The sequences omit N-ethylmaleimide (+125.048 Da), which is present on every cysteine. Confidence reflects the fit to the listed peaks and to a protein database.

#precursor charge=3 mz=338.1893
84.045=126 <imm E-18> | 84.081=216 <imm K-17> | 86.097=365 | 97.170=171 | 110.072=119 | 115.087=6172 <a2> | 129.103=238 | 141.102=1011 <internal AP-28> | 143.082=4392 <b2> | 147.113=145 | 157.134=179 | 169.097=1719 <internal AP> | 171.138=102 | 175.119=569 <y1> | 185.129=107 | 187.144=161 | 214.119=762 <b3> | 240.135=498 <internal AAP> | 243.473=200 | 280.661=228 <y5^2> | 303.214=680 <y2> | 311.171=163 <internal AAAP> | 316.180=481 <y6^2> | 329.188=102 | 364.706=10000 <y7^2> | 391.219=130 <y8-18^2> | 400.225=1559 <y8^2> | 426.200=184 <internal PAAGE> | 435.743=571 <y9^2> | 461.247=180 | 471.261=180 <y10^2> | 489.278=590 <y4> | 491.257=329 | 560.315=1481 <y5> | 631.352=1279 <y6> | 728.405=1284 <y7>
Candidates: {"AAAAPAAGEKR": "firm"}
Modifications: none | Molecular formula: C42H73N15O14 | Calculated mass: 1011.5461 Da | Error: -0.1 ppm | Precursor neutral mass: 1011.546 Da | Order not shown by the fragments: G8-E9

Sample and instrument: The sample material stems from Drosophila melanogaster. Sample details: strain: S2R+; material: cells; genotype: control knockdown (lacZ dsRNA). The digestion used trypsin. Instrument: Q Exactive Plus (fragmentation by HCD).